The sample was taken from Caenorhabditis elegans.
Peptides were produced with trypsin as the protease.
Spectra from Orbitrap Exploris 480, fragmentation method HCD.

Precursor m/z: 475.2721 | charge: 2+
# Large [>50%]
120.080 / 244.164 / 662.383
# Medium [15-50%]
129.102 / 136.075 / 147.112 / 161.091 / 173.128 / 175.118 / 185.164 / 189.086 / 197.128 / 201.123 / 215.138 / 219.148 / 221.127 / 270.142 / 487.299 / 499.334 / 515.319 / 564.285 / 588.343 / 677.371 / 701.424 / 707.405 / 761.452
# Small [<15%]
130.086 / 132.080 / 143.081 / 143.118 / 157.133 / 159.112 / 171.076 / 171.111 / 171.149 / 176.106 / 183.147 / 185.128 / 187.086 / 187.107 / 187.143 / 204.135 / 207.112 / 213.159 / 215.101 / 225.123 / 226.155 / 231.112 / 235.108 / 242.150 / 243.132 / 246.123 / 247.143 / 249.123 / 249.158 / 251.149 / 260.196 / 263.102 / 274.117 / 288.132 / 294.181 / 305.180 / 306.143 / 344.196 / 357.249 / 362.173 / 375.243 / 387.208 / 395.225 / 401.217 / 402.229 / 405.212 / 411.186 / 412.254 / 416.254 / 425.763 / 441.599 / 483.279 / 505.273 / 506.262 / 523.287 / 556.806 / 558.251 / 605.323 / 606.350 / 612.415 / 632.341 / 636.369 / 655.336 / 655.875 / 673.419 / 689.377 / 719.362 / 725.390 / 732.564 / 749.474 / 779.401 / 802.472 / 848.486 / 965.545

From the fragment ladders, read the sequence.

The precursor m/z of 475.2721 at charge 2+ translates to a neutral mass of 948.530 Da.

y ladder, starting at 19.018 for water plus a proton, read from the C-terminus:
y1 147.112: +128.094 = K
y2 244.164: +97.052 = P
y3 357.249: +113.085 = L/I
y5 515.319: +158.070 = a mass that would fit A + S, or G + T
y6 662.383: +147.064 = F
y7 761.452: +99.069 = V
y8 848.486: +87.034 = S
How far from the last y ion to MH+? 101.05 = T

Partial sequence: TSVF{158.070}LPK. I and L are not distinguished.

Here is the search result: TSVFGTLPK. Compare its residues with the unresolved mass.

158.070: GT, 158.069 by calculation
Calculated mass 948.528 Da; observed 948.530 Da.

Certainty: 0.99
Fragment ions:
F immonium: 120.08
y1-H2O: 129.10
y1-NH3: 130.09
y1: 147.11
a2: 161.09
b2-H2O: 171.08
b2: 189.09
y2-H2O: 226.16
y2: 244.16
y5-H2O 2+: 249.16
b3-H2O: 270.14
int(FGT-H2O): 288.13
int(FGT): 306.14
y3: 357.25
int(VFGT): 405.21
y5: 515.32
y6: 662.38
y7: 761.45
y8: 848.49